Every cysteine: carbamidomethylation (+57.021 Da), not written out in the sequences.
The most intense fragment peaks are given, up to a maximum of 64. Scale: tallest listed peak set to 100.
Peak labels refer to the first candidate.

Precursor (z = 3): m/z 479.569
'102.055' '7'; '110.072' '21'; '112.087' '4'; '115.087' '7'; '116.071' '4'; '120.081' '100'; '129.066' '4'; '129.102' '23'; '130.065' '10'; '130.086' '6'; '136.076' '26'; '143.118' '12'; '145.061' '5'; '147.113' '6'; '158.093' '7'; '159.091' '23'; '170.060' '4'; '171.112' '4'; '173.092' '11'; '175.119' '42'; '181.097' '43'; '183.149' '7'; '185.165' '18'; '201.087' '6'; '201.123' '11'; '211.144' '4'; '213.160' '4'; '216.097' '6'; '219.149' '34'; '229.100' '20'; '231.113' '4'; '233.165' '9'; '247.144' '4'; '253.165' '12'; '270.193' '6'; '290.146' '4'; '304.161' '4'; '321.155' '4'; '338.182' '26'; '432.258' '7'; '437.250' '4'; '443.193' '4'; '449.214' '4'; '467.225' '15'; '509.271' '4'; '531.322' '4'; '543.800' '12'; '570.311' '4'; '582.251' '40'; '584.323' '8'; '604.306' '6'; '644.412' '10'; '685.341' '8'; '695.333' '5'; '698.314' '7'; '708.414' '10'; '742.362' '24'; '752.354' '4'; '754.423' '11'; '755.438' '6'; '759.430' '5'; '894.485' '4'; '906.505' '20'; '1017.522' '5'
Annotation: 175.119: y1 +R; 338.182: y2 +Y; 467.225: y3 +E; 582.251: y4 +D; 695.333: y5 +L; 752.354: y6 +G; 270.193: b2 +IR; 570.311: b4 +WN; 685.341: b5 +D; 742.362: b6 +G; 158.093: y1-17; 321.155: y2-17; 449.214: y3-18; 253.165: b2-17; 102.055: immonium E; 112.087: immonium R-17; 136.076: immonium Y; 159.091: immonium W
Assignment: IRWNDGLDEYR
How sure: high
Other possibilities: nothing close
Modified residues: none | Calculated mass: 1435.6844 Da | Intensity explained: 33% | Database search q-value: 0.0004

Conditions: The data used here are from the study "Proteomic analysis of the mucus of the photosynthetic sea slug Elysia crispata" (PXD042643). The biological source of the sample is Elysia crispata. Conditions of this sample: material: mucus; time: adult. The sample was digested using trypsin. MS instrument: Q Exactive | fragmentation: HCD.